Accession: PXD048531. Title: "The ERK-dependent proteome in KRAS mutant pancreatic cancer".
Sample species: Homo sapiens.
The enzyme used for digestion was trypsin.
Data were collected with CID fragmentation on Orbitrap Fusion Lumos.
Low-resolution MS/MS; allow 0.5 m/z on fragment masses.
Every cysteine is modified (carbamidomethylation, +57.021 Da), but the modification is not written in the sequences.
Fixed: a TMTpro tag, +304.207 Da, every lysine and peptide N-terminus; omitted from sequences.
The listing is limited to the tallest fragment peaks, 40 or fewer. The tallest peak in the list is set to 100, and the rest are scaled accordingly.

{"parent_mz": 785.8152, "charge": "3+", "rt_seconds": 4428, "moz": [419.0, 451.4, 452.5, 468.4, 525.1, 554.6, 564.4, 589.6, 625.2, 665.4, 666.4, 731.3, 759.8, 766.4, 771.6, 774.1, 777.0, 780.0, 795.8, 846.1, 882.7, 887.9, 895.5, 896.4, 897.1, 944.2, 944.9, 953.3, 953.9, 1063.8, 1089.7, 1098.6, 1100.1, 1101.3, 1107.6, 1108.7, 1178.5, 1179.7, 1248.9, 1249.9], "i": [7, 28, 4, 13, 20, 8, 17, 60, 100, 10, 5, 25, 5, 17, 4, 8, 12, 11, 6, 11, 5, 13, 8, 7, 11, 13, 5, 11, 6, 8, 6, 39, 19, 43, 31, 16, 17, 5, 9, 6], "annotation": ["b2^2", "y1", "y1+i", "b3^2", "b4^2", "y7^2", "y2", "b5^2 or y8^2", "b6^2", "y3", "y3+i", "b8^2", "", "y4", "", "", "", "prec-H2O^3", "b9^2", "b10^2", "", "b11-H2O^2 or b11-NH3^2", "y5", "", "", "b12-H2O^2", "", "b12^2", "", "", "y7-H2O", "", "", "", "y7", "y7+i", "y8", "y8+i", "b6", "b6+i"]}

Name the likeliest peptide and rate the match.
KVVLEAPDETTLK
Probability: 0.99
Alternatives: none